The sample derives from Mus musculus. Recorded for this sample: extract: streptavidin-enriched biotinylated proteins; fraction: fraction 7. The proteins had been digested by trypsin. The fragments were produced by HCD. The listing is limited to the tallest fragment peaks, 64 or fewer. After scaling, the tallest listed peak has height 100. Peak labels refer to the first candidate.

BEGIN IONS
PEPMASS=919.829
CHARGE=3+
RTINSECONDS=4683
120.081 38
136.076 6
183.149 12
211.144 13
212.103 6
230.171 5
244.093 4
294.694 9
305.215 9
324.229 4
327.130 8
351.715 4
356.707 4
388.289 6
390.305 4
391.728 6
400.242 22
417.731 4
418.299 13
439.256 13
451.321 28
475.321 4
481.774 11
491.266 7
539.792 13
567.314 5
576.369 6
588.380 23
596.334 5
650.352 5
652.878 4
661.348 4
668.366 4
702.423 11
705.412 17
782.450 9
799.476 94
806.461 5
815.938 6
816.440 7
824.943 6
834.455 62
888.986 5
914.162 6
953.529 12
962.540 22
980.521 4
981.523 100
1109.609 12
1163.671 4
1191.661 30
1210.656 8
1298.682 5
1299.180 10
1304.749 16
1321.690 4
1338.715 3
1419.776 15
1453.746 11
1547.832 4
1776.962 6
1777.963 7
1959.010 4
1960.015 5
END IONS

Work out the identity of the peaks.
120.081 = Imm-F, 136.076 = Imm-Y, 183.149 = int(PL-CO), 211.144 = int(PL), 212.103 = int(PN), 244.093 = int(DQ), 294.694 = y2^2+, 305.215 = cleaved tag, 324.229 = int(PLI), 351.715 = y3^2+, 390.305 = a1, 391.728 = y4-NH3^2+, 400.242 = y4^2+, 418.299 = b1, 439.256 = int(PLID), 451.321 = y1, 475.321 = b2, 481.774 = y5^2+, 567.314 = int(PLIDQ), 576.369 = b3, 588.380 = y2, 661.348 = y8-NH3^2+, 668.366 = int(PLIDQT), 702.423 = y3, 705.412 = b4, 782.450 = y4-NH3, 799.476 = y4, 806.461 = a5, 816.440 = b5-H2O, 834.455 = b5, 888.986 = y12^2+, 914.162 = precursor-NH3^3+, 953.529 = a6, 962.540 = y5, 981.523 = b6, 1109.609 = y6, 1163.671 = a8, 1191.661 = b8, 1210.656 = y7, 1304.749 = b9, 1321.690 = y8-NH3, 1338.715 = y8, 1419.776 = b10, 1453.746 = y9, 1547.832 = b11, 1776.962 = y12, 1777.963 = y12 M+1, 1959.010 = b14, 1960.015 = b14 M+1

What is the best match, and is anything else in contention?
#1 (tmtpro)-LGTEEFPLIDQTFYPNHK(tmtpro) [near certain, 99%]